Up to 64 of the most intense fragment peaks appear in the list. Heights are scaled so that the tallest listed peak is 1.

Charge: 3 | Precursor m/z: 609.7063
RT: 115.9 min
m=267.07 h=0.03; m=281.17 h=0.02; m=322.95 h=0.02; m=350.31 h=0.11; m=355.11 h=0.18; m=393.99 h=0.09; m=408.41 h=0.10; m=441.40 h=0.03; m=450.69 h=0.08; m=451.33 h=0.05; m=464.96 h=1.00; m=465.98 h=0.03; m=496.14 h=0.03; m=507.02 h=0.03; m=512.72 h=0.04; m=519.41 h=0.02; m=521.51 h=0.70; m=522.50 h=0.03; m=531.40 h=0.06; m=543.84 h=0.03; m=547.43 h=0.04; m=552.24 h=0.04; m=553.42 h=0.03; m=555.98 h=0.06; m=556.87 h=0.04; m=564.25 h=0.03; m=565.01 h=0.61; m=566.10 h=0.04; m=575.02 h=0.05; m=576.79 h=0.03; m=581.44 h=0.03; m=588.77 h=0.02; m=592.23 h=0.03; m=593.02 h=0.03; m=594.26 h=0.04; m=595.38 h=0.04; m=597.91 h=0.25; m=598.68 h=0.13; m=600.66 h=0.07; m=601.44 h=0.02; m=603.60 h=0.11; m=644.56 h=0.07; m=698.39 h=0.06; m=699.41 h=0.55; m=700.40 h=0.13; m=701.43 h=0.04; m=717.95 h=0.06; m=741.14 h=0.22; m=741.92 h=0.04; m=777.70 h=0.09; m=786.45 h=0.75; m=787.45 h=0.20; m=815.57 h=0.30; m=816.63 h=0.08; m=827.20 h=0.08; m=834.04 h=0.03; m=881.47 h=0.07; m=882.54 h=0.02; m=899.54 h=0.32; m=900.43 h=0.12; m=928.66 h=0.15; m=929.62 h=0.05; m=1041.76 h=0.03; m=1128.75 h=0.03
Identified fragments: 699.41 (y6+), 350.31 (y6++), 786.45 (y7+), 393.99 (y7++), 899.54 (y8+), 507.02 (y9++), 531.40 (b2+), 644.56 (b3+), 815.57 (b5+), 408.41 (b5++), 928.66 (b6+), 464.96 (b6++), 1041.76 (b7+), 521.51 (b7++), 1128.75 (b8+), 565.01 (b8++), 777.70 (b12++), 827.20 (b13++), 700.40 (y6+ iso1), 787.45 (y7+ iso1), 816.63 (b5+ iso1), 900.43 (y8+ iso1), 929.62 (b6+ iso1)
Possible peptides:
* [+304.2071]-LLLGNLLSPDNVVR [very high, 99%]
Modified residues: a TMTpro tag on the N-terminus | Precursor mass error: +1.1 ppm | Intensity explained: 71% | Cleavages seen: 8 of 13 | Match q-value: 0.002 | Source protein: Importin 5 (Ipo5, A0ABK0LAL4) | Position in protein: 158-171 | Species: Rattus norvegicus | Neutral mass: 1826.097 Da

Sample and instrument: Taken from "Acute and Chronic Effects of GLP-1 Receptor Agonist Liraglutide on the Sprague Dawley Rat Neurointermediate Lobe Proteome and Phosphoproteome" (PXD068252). Organism of origin: Rattus norvegicus. Sample details: material: neurointermediate lobe of pituitary; strain: Sprague Dawley; fraction: 10. The protein sample was treated with trypsin for digestion. The instrument in this experiment was Orbitrap Fusion Lumos; ions were fragmented by CID. Fragment masses are of low resolution, good to about 0.5 m/z.